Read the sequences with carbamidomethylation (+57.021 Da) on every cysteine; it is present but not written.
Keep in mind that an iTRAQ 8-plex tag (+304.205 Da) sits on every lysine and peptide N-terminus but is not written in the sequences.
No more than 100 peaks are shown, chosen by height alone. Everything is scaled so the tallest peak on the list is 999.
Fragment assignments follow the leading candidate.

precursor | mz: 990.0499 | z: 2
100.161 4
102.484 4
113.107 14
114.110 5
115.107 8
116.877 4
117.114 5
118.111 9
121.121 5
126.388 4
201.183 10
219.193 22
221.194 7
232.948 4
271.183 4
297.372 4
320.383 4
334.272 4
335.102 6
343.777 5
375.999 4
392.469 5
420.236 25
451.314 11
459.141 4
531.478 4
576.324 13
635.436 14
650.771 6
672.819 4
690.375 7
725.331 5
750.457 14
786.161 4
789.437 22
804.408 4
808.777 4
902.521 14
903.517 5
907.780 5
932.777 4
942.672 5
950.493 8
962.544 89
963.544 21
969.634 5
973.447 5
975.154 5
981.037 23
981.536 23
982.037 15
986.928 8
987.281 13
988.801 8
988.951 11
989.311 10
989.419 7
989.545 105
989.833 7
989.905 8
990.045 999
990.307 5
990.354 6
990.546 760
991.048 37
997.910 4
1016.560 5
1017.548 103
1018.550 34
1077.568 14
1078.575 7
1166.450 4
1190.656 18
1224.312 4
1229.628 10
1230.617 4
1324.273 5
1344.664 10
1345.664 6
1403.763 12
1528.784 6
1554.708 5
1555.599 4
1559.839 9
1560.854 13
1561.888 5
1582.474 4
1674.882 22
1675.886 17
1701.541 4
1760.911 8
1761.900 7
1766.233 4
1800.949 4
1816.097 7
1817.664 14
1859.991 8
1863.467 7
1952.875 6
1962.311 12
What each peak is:
- y1, 451.31
- y3, 635.44
- y4, 750.46
- y6, 962.54
- y7, 1077.57
- y8, 1190.66
- y10, 1403.76
- y12, 1559.84
- b1, 420.24
- b3, 576.32
- b4, 690.38
- b5, 789.44
- b6, 902.52
- b7, 1017.55
- b9, 1229.63
- b10, 1344.66
- b12, 1528.78
- a7, 989.55
- p-H2O++, 981.04
- p++, 990.05
- tag reporter, 113.11
- tag reporter, 114.11
- tag reporter, 115.11
- tag reporter, 117.11
- tag reporter, 118.11
- tag reporter, 121.12
- b6 iso1, 903.52
- y6 iso1, 963.54
- p-H2O++ iso1, 981.54
- p-H2O++ iso2, 982.04
- p++ iso1, 990.55
- p++ iso2, 991.05
- b7 iso1, 1018.55
- y7 iso1, 1078.58
- b9 iso1, 1230.62
- b10 iso1, 1345.66
- y12 iso1, 1560.85
Top candidate: DGVNVLDPDDLAK
Confidence: 99%
Mods: only the fixed ones | Elemental formula: C72[13C]14H143N21[15N]2O29 | Precursor mass error: +1.0 ppm | Matched intensity: 86% | Backbone bonds with an ion: 9 of 12

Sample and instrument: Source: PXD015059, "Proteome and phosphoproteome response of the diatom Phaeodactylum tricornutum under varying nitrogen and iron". The sample was prepared from Phaeodactylum tricornutum. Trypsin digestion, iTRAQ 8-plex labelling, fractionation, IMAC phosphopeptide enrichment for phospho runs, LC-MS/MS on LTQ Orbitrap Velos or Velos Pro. Sample details: material: cells; fraction: fraction 1. The measurements were made on LTQ Orbitrap Velos.